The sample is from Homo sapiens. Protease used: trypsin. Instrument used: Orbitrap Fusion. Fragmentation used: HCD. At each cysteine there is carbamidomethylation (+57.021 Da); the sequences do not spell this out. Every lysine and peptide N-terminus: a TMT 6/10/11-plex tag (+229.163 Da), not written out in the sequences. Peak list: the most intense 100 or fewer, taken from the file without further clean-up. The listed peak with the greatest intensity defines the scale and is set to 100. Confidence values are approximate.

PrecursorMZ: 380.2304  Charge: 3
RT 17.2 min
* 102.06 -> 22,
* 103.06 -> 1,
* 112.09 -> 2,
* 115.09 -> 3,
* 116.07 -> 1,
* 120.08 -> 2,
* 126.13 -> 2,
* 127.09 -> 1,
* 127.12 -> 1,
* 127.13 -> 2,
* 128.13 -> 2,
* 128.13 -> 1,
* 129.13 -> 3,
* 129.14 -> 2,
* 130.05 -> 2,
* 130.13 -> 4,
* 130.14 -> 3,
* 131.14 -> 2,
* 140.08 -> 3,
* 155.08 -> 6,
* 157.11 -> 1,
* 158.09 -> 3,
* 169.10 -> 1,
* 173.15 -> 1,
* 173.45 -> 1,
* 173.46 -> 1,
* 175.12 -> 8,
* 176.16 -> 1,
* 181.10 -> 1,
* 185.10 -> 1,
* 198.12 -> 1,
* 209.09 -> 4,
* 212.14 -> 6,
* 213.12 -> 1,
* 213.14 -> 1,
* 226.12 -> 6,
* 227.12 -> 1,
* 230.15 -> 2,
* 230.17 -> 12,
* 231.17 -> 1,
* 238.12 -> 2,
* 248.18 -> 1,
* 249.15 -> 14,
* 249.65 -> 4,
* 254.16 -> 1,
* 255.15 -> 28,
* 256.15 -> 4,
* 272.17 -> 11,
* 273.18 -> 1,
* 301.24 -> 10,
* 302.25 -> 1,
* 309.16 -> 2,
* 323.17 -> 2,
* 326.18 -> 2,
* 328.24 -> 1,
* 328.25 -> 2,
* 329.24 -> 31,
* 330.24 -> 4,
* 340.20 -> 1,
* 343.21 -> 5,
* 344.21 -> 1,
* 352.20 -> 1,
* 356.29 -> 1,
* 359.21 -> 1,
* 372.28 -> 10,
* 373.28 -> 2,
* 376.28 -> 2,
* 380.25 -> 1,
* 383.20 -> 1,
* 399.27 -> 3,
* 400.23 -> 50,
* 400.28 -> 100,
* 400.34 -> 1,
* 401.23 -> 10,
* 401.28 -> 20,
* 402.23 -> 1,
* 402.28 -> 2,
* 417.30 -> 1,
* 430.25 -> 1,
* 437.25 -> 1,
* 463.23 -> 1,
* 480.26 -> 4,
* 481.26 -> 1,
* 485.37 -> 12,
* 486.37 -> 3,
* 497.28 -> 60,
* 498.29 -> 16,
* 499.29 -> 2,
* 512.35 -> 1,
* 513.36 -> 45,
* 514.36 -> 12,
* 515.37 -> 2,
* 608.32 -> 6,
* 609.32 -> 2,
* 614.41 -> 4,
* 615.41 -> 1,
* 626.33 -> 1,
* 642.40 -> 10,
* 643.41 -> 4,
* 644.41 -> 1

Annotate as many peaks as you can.
y1 = 175.12 | y2 = 272.17 | y3 = 343.21 | y4 = 400.23 | y5 = 497.28 | y5++ = 249.15 | y6 = 626.33 | b1 = 329.24 | b2 = 400.28 | b3 = 513.36 | b4 = 642.40 | y1-H2O = 157.11 | y1-NH3 = 158.09 | y2-H2O = 254.16 | y2-NH3 = 255.15 | y3-NH3 = 326.18 | y4-NH3 = 383.20 | y5-NH3 = 480.26 | y6-H2O = 608.32 | a1 = 301.24 | a2 = 372.28 | a3 = 485.37 | a4 = 614.41 | internal PG-CO = 127.09 | internal PG = 155.08 | internal AP = 169.10 | internal PGA = 226.12 | internal PGAP = 323.17 | imm(E) = 102.06 | imm(R-NH3) = 112.09 | whole tag = 230.17 | reporter ion = 126.13 | reporter ion = 127.12 | reporter ion = 127.13 | reporter ion = 128.13 | reporter ion = 128.13 | reporter ion = 129.13 | reporter ion = 129.14 | reporter ion = 130.13 | reporter ion = 130.14 | reporter ion = 131.14 | imm(E) M+1 = 103.06 | internal PGA M+1 = 227.12 | whole tag M+1 = 231.17 | y5++ M+1 = 249.65 | y2-NH3 M+1 = 256.15 | y2 M+1 = 273.18 | a1 M+1 = 302.25 | b1 M+1 = 330.24 | y3 M+1 = 344.21 | a2 M+1 = 373.28 | y4 M+1 = 401.23 | b2 M+1 = 401.28 | b2 M+2 = 402.28 | y5-NH3 M+1 = 481.26 | a3 M+1 = 486.37 | y5 M+1 = 498.29 | y5 M+2 = 499.29 | b3 M+1 = 514.36 | b3 M+2 = 515.37 | y6-H2O M+1 = 609.32 | a4 M+1 = 615.41 | b4 M+1 = 643.41 | b4 M+2 = 644.41

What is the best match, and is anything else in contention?
VAIEPGAPR - confident, 99%

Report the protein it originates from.
Sorbitol dehydrogenase (SORD, Q00796), residues 92 to 100.

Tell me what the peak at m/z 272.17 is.
The ion at m/z 272.17 is y2, corresponding to the last 2 residues (PR), charge 1+.

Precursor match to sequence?
Calculated m/z: 380.2309; error: -1.3 ppm.

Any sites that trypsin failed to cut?
The peptide contains none.